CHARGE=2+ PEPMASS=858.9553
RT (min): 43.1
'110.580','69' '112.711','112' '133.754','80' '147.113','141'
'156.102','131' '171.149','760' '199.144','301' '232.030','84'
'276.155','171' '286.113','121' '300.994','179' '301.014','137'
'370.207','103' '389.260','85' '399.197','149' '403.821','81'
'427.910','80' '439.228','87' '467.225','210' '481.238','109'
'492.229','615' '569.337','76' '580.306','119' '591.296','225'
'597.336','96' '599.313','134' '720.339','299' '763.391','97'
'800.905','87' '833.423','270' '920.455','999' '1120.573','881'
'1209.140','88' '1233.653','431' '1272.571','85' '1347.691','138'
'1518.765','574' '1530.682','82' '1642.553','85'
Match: VVGNNLK(lac)SLEVSEEK, 0.90
Modifications: lactylation on K7
Molecular formula: C73H125N19O28
Monoisotopic mass: 1715.8941 Da
Error: +1.1 ppm
Matched intensity: 79%
Bond coverage: 11 of 14
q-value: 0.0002
Neutral mass: 1715.896 Da
Residues the ladder does not order: G3-N4, S12-E13
Labelled peaks: 147.113 -> y1, 276.155 -> y2, 492.229 -> y4, 591.296 -> y5, 720.339 -> y6, 833.423 -> y7, 920.455 -> y8, 1120.573 -> y9, 1233.653 -> y10, 1347.691 -> y11, 1518.765 -> y13, 199.144 -> b2, 370.207 -> b4, 597.336 -> b6, 800.905 -> y14-NH3 2+, 467.225 -> b5-NH3, 580.306 -> b6-NH3, 171.149 -> a2, 569.337 -> a6, 286.113 -> int(GNN), 399.197 -> int(GNNL)

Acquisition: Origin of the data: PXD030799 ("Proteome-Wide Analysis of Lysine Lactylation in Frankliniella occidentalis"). The sample was prepared from Frankliniella sp. BIOUG14947-G11. Sample conditions: material: whole insect; extract: anti-lactyllysine immunoaffinity enrichment. The protease here was trypsin. Spectra from Q Exactive HF, fragmentation method HCD.